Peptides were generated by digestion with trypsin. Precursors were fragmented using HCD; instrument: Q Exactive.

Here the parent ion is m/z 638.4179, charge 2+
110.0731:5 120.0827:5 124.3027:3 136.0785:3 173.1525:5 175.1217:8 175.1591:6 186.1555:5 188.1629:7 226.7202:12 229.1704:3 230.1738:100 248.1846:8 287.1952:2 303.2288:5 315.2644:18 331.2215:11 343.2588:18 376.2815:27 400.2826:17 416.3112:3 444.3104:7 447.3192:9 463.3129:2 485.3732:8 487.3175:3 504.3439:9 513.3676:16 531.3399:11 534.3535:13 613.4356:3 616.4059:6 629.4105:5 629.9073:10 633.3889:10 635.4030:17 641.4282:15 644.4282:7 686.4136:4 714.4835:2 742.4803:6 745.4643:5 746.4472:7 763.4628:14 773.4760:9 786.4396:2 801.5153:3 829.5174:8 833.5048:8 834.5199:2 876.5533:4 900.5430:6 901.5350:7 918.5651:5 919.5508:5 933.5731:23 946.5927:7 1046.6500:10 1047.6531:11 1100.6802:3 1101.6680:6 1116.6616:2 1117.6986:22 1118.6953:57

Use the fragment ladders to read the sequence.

Precursor record: m/z 638.4179 | charge 2+ | neutral mass 1274.821 Da.

We read the y series from the C-terminus, starting from water plus a proton (19.018):
y1 376.2815: +357.2637 = K(+229.16)
y2 447.3192: +71.0377 = A
y3 534.3535: +87.0343 = S
y4 635.4030: +101.0495 = T
y5 763.4628: +128.0598 = Q
y6 876.5533: +113.0905 = L/I
y7 933.5731: +57.0198 = G
Difference between MH+ and the last y ion: 342.26 = L/I with the terminal +229.16

Start at 1.007 (a proton) and follow the b series from the N-terminus:
b1 343.2588: +342.2515 = L/I with the terminal +229.16
b2 400.2826: +57.0238 = G
b3 513.3676: +113.0850 = L/I
b4 641.4282: +128.0606 = Q
b5 742.4803: +101.0521 = T
b6 829.5174: +87.0371 = S
b7 900.5430: +71.0256 = A
Last b ion to MH+ minus water: 357.27 = K(+229.16)

We match the spectrum to (+229.16)-LGLQTSAK(+229.16), calculated mass 1274.796 Da. Caveat: nothing in these steps tells L from I.

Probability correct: 99%
Peak assignments: cleaved tag (230.17) | a1 (315.26) | b1 (343.26) | y1 (376.28) | b2 (400.28) | y2 (447.32) | a3 (485.37) | b3 (513.37) | y3 (534.35) | a4 (613.44) | p-H2O(2+) (629.41) | p-NH3(2+) (629.91) | y4 (635.40) | b4 (641.43) | a5 (714.48) | b5 (742.48) | y5 (763.46) | a6 (801.52) | b6 (829.52) | y6 (876.55) | b7 (900.54) | y7 (933.57)